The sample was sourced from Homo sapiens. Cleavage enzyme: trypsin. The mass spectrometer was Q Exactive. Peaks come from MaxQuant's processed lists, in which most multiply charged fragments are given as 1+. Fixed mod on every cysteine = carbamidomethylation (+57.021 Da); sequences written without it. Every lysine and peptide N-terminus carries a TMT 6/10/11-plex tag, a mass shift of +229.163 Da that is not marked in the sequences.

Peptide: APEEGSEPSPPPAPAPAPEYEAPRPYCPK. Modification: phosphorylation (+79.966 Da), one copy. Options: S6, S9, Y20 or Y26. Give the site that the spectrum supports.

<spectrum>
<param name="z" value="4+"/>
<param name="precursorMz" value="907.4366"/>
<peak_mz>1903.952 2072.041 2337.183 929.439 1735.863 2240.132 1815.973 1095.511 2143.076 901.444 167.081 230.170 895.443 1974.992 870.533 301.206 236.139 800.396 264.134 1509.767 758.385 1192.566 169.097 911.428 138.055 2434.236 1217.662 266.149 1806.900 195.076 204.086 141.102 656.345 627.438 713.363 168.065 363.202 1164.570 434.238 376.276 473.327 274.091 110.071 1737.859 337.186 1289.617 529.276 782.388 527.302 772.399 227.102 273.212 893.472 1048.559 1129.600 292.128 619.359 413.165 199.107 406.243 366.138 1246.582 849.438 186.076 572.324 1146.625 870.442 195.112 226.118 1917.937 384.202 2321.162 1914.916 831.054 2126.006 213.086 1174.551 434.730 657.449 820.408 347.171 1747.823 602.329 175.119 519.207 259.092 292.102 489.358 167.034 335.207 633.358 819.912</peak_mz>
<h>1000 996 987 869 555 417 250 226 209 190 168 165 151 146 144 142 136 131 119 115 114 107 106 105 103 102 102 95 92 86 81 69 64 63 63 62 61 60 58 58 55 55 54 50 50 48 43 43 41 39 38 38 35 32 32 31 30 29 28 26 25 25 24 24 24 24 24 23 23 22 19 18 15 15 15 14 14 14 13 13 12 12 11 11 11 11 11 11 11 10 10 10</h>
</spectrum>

Supporting ion data: b(6) at 800.396 and b(7) at 929.439. Fit: S9, not S6. Fits S9, not Y20: y(14) at 1903.952, y(16) at 2072.041 and y(19) at 2337.183. Looking at y(14) at 1903.952, y(16) at 2072.041 and y(19) at 2337.183, the match is with S9, not with Y26. The site of modification is S9; the peptide is APEEGSEPS[Phospho]PPPAPAPAPEYEAPRPYCPK.

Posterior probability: 99%
Assigned peaks: int. PA-CO = 141.102 | int. PA = 169.097 | int. PP = 195.112 | int. PE-CO = 199.107 | int. PE = 227.102 | whole tag = 230.170 | int. EE = 259.092 | int. PPA = 266.149 | a(1) = 273.212 | b(1) = 301.206 | int. PAPA = 337.186 | int. PPPA = 363.202 | y(1) = 376.276 | int. PEEG = 413.165 | int. PPAPA = 434.238 | y(2) = 473.327 | int. PEYE = 519.207 | b(3) = 527.302 | y(3) = 633.358 | b(4) = 656.345 | b(5) = 713.363 | a(6) = 772.399 | b(6)-H2O = 782.388 | b(6) = 800.396 | y(11)²⁺ = 819.912 | y(11)²⁺ iso1 = 820.408 | y(5) = 893.472 | y(13)-NH3²⁺ = 895.443 | a(7) = 901.444 | b(7)-H2O = 911.428 | b(7) = 929.439 | b(9)-H3PO4 = 1095.511 | y(7)-NH3 = 1129.600 | y(7) = 1146.625 | b(10)-H3PO4 = 1192.566 | y(8) = 1217.662 | b(11)-H3PO4 = 1289.617 | y(10) = 1509.767 | y(12) = 1735.863 | y(13) = 1806.900 | y(14) = 1903.952 | y(15) = 1974.992 | y(16) = 2072.041 | y(17) = 2143.076 | y(18) = 2240.132 | y(19) = 2337.183 | y(20) = 2434.236